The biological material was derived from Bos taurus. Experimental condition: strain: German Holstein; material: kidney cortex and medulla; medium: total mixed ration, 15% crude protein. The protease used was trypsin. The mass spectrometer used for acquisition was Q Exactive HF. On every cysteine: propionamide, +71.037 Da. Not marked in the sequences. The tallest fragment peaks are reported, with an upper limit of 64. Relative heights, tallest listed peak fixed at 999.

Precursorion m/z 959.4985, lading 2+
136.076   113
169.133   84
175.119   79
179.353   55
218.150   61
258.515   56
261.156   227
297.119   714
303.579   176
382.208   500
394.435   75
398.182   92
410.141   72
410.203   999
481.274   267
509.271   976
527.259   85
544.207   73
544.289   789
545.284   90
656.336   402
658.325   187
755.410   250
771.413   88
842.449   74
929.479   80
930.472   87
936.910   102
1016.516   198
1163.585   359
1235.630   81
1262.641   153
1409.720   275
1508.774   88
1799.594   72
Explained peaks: 261.156 y2; 544.289 y4; 658.325 y5; 771.413 y6; 842.449 y7; 929.479 y8; 1016.516 y9; 1163.585 y10; 1262.641 y11; 1409.720 y12; 1508.774 y13; 297.119 b3; 410.203 b4; 509.271 b5; 656.336 b6; 755.410 b7; 527.259 y4-NH3; 382.208 a4; 481.274 a5; 398.182 int(NPW)
Candidate: (pyro)-QGQIVFVFSSALNPWNK
Match confidence: 99%
Other contenders: none in contention
Molecular formula: C91H132N22O24 | Explained intensity: 84% | Bond coverage: 12 of 16 | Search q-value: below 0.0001 | Neutral mass: 1916.982 Da | Order not shown by the fragments: Q1-Q3, P14-W15, N16-K17